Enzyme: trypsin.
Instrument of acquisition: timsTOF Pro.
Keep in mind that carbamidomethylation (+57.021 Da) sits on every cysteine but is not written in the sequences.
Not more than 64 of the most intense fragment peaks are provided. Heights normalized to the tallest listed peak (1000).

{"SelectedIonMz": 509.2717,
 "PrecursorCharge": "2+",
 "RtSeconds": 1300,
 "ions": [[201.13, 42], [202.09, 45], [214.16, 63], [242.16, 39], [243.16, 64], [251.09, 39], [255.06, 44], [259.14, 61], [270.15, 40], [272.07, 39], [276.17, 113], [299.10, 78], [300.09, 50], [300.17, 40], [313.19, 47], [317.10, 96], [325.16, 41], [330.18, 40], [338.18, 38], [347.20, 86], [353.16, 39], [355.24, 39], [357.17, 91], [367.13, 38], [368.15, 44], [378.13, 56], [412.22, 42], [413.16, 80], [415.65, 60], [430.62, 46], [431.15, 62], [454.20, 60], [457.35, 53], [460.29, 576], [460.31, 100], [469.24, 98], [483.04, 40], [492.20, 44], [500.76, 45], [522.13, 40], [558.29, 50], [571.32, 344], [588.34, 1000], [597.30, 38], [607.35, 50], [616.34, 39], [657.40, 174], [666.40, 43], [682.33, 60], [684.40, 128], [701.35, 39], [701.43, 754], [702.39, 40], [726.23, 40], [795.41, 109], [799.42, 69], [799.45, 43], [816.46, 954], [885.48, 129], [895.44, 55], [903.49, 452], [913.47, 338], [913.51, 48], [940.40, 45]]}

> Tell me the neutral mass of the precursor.
The calculation (m/z − 1.00728) × 2 returns 1016.529 Da.

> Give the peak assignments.
588.34,y5
816.46,y7
701.43,y6
460.29,y4
903.49,y8
571.32,y5-NH3
885.48,y8-H2O
684.40,y6-NH3
276.17,y2
317.10,b3
347.20,y3
299.10,b3-H2O
799.42,y7-NH3
259.14,y2-NH3
313.19,QIA internal
330.18,y3-NH3

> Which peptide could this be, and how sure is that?
1) NSDLQIATR | 99%